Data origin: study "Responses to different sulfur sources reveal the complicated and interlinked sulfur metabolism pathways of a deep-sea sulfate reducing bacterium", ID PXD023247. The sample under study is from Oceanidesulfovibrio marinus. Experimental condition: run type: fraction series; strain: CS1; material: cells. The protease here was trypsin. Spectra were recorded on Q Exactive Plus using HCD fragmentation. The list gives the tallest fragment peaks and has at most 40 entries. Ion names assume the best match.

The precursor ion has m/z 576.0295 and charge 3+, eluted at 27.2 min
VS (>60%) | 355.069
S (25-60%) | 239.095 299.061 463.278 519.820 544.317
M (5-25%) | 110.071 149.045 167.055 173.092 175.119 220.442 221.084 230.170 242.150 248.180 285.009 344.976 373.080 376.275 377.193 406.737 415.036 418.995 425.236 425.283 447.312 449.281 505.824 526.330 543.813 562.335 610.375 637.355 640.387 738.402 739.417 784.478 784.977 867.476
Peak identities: {"376.28": "y1", "447.31": "y2", "562.34": "y3", "425.28": "b3 2+", "526.33": "b5 2+", "640.39": "b7 2+", "230.17": "cleaved tag"}
Ranking:
1. (+229.16)-K(+229.16)VYTTIDAK(+229.16), probability 90%
PTMs: a TMT 6/10/11-plex tag on the N-terminus, a TMT 6/10/11-plex tag on K1 and a TMT 6/10/11-plex tag on K9 | Formula: C71[13C]12H139N14[15N]3O21 | Calculated mass: 1725.0645 Da | Matched intensity: 15% | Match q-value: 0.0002 | Measured neutral mass: 1725.067 Da